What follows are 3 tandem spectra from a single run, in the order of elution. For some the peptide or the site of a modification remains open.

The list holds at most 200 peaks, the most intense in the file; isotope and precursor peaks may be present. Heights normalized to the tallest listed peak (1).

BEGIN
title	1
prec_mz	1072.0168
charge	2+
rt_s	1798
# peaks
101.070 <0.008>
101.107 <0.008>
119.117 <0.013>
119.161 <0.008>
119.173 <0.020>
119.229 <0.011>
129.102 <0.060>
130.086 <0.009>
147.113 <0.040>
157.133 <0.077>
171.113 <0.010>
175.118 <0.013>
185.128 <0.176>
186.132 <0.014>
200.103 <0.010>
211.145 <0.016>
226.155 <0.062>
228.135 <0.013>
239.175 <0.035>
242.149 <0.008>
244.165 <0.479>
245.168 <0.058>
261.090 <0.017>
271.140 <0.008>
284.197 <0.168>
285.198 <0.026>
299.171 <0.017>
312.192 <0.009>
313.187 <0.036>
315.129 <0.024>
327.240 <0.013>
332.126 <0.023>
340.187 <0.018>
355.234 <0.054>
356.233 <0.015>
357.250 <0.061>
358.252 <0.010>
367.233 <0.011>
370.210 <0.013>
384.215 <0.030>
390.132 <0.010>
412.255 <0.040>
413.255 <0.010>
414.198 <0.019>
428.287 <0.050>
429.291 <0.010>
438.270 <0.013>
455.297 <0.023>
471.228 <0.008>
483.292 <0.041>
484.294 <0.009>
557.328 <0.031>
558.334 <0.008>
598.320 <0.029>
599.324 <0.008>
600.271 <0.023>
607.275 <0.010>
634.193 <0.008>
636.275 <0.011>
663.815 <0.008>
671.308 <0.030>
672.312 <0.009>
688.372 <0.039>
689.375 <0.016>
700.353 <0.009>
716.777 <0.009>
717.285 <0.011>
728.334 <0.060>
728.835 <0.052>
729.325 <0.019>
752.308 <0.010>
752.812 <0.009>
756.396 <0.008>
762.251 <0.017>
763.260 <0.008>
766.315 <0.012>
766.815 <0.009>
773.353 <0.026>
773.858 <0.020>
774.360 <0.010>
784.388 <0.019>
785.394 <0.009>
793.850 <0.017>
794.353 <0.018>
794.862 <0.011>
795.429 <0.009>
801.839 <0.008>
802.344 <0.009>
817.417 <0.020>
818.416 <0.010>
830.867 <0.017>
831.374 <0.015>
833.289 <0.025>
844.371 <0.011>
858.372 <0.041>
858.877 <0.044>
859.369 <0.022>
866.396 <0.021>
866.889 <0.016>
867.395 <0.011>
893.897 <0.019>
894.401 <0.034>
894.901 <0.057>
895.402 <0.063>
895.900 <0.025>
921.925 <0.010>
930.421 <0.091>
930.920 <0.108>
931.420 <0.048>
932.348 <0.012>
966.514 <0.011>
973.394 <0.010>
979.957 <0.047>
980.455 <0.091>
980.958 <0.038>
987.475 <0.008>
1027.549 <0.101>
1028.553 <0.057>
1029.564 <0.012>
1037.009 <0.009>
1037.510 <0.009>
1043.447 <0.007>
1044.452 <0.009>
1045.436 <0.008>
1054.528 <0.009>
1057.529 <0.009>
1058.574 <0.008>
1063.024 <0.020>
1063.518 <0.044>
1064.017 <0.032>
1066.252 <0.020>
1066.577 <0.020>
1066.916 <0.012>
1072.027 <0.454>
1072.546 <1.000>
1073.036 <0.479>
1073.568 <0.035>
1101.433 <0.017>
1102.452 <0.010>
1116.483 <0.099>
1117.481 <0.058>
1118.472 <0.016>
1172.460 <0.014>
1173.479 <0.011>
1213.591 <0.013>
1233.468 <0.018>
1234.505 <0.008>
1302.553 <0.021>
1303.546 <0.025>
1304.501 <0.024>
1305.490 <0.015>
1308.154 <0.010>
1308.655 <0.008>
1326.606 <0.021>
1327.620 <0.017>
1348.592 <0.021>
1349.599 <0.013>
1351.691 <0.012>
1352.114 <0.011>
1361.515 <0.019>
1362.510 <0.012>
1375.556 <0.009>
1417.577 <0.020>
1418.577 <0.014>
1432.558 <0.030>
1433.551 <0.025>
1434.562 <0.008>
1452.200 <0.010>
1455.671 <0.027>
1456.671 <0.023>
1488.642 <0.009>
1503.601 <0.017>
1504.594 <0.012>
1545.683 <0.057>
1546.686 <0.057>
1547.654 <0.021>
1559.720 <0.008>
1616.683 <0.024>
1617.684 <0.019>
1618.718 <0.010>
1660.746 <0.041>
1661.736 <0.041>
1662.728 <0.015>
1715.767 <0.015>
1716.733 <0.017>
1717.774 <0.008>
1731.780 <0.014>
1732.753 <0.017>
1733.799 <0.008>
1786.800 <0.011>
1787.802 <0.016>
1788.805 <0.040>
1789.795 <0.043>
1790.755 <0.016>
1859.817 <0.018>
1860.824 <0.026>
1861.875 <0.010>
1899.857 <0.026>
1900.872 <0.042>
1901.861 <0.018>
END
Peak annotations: y1 (147.113), y2 (244.165), y3 (357.250), y4 (428.287), y5 (557.328), y6 (688.372), y7 (817.417), y14 (1545.683), y14^2 (773.353), y15 (1660.746), y15^2 (830.867), y16 (1731.780), y16^2 (866.396), y17 (1788.805), y17^2 (894.901), y18 (1859.817), y18^2 (930.421), y19^2 (979.957), b2 (185.128), b3 (284.197), b4 (355.234), b5 (412.255), b6 (483.292), b7 (598.320), b13^2 (607.275), b14 (1326.606), b14^2 (663.815), b15 (1455.671), b15^2 (728.334), b16^2 (793.850), b17 (1715.767), b17^2 (858.372), b18 (1786.800), b18^2 (893.897), b19 (1899.857), y1-18 (129.102), y1-17 (130.086), y2-18 (226.155), a2 (157.133), a4 (327.240), a6 (455.297), precursor-18^2 (1063.024), precursor-17^2 (1063.518), internal VA (171.113), internal AGA (200.103), internal LP (211.145), internal VAG (228.135), internal EM (261.090), internal VAGA (299.171), internal AGAD (315.129), internal MEA (332.126), internal EME (390.132), imm(K) (101.107), b2 isotope (186.132), y2 isotope (245.168), b3 isotope (285.198), y3 isotope (358.252), b5 isotope (413.255), y4 isotope (429.291), b6 isotope (484.294), y5 isotope (558.334), b7 isotope (599.324), y6 isotope (689.375), b15^2 isotope (728.835), y14^2 isotope (773.858), y14^2 2nd isotope (774.360), b16^2 isotope (794.353), b16^2 2nd isotope (794.862), y7 isotope (818.416), y15^2 isotope (831.374), b17^2 isotope (858.877), b18^2 isotope (894.401), y17^2 isotope (895.402), y17^2 2nd isotope (895.900), y18^2 isotope (930.920), y18^2 2nd isotope (931.420), y19^2 isotope (980.455), y19^2 2nd isotope (980.958), precursor-17^2 isotope (1064.017), b14 isotope (1327.620), b15 isotope (1456.671), y14 isotope (1546.686), y15 isotope (1661.736), y15 2nd isotope (1662.728), b18 isotope (1787.802), y17 isotope (1789.795), y18 isotope (1860.824), b19 isotope (1900.872), b19 2nd isotope (1901.861)
Match: ALVAGADCKCGE[-18.0106]P[+15.9949]LEMEALPK 90%
Bonds covered: 14 of 20; Precursor neutral mass: 2142.019 Da; Residues whose order the peaks leave open: A1-L2, C8-P13

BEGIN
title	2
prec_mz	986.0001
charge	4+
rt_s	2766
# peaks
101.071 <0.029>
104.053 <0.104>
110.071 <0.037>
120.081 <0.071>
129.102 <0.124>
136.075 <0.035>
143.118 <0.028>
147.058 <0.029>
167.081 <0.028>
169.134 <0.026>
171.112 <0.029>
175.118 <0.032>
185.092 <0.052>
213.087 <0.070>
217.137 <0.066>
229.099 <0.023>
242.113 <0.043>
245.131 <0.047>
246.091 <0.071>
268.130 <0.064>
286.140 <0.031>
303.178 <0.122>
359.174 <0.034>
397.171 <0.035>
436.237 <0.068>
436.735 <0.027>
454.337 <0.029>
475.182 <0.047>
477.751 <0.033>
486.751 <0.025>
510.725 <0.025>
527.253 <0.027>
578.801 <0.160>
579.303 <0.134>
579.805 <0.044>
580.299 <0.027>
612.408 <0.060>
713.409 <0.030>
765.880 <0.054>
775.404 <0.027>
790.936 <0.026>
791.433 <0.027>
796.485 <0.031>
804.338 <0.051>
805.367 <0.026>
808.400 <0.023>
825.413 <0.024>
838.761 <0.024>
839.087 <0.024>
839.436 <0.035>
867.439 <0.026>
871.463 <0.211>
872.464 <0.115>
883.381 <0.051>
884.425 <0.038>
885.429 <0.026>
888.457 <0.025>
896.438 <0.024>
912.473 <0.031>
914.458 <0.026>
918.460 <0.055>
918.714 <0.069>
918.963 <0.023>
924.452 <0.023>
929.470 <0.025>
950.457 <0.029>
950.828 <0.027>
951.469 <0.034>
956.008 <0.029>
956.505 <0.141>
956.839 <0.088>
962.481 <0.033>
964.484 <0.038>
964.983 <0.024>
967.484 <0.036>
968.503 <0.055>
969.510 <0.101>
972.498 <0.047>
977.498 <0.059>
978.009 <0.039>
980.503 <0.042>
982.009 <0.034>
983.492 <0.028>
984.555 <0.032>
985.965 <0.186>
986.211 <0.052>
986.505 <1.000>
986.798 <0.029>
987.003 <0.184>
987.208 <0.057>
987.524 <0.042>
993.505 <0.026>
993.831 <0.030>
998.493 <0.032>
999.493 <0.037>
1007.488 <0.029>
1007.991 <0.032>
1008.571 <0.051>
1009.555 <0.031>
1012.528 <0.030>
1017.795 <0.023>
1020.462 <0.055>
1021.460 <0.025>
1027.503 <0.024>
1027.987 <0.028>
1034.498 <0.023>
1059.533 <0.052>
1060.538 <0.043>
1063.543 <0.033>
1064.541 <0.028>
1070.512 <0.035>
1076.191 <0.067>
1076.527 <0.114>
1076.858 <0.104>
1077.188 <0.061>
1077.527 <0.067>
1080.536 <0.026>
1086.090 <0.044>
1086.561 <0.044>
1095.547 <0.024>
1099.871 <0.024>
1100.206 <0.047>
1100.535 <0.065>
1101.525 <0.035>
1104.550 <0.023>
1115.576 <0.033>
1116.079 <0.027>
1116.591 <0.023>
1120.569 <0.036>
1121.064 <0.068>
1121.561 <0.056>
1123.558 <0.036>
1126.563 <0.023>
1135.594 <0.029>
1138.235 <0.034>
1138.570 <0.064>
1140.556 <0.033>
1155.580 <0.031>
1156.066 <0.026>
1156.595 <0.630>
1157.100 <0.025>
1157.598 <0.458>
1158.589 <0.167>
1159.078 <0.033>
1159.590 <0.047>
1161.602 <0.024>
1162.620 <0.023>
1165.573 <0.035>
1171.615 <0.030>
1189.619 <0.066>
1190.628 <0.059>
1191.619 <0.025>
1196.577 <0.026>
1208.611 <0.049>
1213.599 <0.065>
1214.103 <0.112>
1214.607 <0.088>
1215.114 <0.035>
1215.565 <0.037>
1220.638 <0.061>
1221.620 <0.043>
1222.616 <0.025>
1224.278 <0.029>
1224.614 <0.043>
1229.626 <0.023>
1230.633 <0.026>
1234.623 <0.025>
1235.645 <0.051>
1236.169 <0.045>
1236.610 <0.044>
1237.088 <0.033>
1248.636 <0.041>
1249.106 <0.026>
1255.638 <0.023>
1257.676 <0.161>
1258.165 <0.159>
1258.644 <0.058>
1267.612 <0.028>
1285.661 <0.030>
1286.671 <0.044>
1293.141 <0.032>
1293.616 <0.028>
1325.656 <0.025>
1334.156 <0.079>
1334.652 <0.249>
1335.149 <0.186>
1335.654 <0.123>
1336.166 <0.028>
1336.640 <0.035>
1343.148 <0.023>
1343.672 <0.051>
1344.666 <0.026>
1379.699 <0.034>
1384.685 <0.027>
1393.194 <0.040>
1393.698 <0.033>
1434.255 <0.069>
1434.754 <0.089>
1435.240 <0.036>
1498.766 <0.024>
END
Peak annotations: -
Match: no peptide assigned
Precursor neutral mass: 3939.971 Da

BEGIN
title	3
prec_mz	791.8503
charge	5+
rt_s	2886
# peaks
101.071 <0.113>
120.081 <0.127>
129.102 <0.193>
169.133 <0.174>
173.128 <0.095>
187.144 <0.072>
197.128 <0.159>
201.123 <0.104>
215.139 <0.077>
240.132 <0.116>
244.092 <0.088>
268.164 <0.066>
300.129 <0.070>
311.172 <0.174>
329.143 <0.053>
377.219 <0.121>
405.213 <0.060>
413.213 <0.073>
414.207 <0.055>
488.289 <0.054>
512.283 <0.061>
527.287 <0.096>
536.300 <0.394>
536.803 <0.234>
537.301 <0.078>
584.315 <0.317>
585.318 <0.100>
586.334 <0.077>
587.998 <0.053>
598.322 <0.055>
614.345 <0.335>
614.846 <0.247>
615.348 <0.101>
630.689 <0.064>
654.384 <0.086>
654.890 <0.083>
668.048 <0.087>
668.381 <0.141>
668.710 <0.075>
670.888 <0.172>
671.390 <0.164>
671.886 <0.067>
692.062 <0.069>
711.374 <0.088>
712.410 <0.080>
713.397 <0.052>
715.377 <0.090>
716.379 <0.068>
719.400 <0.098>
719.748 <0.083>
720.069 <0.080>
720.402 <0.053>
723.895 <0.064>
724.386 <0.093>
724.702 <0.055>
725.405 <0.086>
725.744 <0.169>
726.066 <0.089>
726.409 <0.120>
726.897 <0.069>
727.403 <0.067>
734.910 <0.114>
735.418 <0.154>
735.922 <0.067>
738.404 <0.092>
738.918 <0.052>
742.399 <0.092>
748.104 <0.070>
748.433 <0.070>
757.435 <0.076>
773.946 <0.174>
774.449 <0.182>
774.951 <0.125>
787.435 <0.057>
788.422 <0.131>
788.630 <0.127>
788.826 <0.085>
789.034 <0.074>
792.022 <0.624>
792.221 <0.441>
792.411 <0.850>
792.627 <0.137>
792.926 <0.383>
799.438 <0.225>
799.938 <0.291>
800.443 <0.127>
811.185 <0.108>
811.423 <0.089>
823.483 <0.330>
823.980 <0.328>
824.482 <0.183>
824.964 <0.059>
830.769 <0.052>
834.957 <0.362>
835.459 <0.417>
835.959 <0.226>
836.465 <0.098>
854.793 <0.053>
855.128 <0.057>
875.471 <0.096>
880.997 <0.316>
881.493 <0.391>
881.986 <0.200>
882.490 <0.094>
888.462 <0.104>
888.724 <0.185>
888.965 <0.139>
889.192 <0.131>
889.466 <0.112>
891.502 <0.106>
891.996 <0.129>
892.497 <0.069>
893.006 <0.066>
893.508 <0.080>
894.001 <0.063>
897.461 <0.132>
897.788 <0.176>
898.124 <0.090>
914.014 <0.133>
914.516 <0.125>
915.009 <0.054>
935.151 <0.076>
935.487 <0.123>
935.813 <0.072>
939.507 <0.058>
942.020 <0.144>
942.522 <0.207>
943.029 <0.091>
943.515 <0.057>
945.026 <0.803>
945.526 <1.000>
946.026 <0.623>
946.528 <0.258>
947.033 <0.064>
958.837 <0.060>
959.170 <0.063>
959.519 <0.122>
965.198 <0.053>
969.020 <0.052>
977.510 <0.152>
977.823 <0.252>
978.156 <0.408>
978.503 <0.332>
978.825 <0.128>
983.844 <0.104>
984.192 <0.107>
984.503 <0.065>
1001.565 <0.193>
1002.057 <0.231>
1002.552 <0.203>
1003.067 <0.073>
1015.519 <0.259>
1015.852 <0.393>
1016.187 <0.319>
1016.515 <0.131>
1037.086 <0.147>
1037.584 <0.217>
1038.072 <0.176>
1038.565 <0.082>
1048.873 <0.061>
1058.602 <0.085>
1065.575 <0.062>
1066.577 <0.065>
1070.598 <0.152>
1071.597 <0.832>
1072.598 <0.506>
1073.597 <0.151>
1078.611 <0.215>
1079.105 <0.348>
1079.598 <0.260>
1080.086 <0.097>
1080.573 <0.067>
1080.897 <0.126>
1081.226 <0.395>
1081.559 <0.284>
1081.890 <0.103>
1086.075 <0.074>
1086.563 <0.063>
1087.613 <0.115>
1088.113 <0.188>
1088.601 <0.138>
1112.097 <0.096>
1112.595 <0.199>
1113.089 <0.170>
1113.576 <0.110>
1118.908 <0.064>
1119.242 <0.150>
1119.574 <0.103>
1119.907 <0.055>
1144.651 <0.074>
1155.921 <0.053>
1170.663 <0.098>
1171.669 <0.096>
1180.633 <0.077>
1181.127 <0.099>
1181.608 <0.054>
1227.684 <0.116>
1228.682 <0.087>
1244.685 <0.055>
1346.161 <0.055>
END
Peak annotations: y6 (584.315), y7 (712.410), y8 (875.471), y10 (1071.597), y10^2 (536.300), y11 (1170.663), y12 (1227.684), y12^2 (614.345), y13^2 (670.888), y14^2 (734.910), y15^2 (799.438), y16^2 (834.957), y17^2 (891.502), y18^2 (942.020), b8 (939.507), b11^2 (654.384), b14^2 (773.946), b15^2 (823.483), b16^2 (880.997), b17^2 (945.026), b18^2 (1001.565), b18^3 (668.048), b19^2 (1037.086), b20^2 (1087.613), b20^3 (725.405), y19-17^2 (969.020), b20-18^2 (1078.611), b20-17^2 (1079.105), internal PAA (240.132), internal AEQ (329.143), internal PVYK (488.289), internal PLLVAC[+71.0371] (668.381), imm(Q) (101.071), y10^2 isotope (536.803), y10^2 2nd isotope (537.301), y6 isotope (585.318), y12^2 isotope (614.846), y12^2 2nd isotope (615.348), b11^2 isotope (654.890), y13^2 isotope (671.390), y13^2 2nd isotope (671.886), b20^3 isotope (725.744), y14^2 isotope (735.418), y14^2 2nd isotope (735.922), b14^2 isotope (774.449), b14^2 2nd isotope (774.951), y15^2 isotope (799.938), y15^2 2nd isotope (800.443), b15^2 isotope (823.980), b15^2 2nd isotope (824.482), y16^2 isotope (835.459), y16^2 2nd isotope (835.959), y16^2 3rd isotope (836.465), b16^2 isotope (881.493), y17^2 isotope (891.996), y17^2 2nd isotope (892.497), y17^2 3rd isotope (893.006), y18^2 isotope (942.522), y18^2 2nd isotope (943.029), b17^2 isotope (945.526), b17^2 2nd isotope (946.026), b17^2 3rd isotope (946.528), b19^2 isotope (1037.584), y10 isotope (1072.598), y10 2nd isotope (1073.597), b20-17^2 isotope (1079.598), b20^2 isotope (1088.113), y11 isotope (1171.669), y12 isotope (1228.682)
Match: RPLLVAC[+71.0371]DLVRPAAVDQLATLAEQIGVPVYKPAPGSR 60%
Precursor neutral mass: 3954.215 Da

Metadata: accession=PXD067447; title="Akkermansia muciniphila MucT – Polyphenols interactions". Sample from Akkermansia muciniphila ATCC BAA-835. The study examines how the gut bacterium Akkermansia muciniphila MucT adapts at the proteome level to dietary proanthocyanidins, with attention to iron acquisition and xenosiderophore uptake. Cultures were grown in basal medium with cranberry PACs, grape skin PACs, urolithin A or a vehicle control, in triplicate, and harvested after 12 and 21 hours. The sample: strain: MucT (ATCC BAA-835); material: cells; medium: basal medium; treatment: vehicle control; time: 21 h. Digest: trypsin. Fragment spectra were generated by HCD and measured on Orbitrap Exploris 480.